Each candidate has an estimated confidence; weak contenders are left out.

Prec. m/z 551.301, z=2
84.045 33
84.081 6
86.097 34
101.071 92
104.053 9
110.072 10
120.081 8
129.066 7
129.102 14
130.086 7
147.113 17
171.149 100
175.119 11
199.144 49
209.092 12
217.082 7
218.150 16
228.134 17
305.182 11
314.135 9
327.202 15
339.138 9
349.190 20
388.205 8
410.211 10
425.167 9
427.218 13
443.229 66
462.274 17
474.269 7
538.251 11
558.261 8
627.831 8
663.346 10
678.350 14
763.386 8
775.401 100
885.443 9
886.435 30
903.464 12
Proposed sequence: VVQPSELMAK
Posterior probability: 0.99
Modified residues: none
Calculated monoisotopic mass: 1100.5900 Da
Matched intensity: 85%
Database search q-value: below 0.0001
Protein: Glutamate synthase [NADPH] large chain (Pden_0488, A1AZA6)
Precursor neutral mass: 1100.587 Da
Stretches of unproven order: S5-E6
Annotated peaks: 147.113: y1 | 218.150: y2 | 349.190: y3 | 462.274: y4 | 678.350: y6 | 775.401: y7 | 388.205: y7^2 | 903.464: y8 | 199.144: b2 | 327.202: b3 | 129.102: y1-H2O | 130.086: y1-NH3 | 885.443: y8-H2O | 886.435: y8-NH3 | 443.229: y8-H2O^2 | 171.149: a2 | 217.082: internal-SE | 228.134: internal-VQ | 314.135: internal-PSE | 427.218: internal-PSEL | 558.261: internal-PSELM | 84.045: immonium E-H2O | 84.081: immonium K-NH3 | 86.097: immonium L/I | 101.071: immonium Q | 104.053: immonium M

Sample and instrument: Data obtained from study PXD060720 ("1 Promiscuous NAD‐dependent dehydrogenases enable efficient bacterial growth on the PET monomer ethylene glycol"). The sample is from Paracoccus denitrificans SD1. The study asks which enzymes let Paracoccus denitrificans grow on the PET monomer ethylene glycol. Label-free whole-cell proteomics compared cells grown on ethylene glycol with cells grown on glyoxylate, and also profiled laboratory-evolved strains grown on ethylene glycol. Sample details: material: cells. The proteins underwent trypsin digestion. MS/MS on Orbitrap Exploris 480, fragmentation by HCD.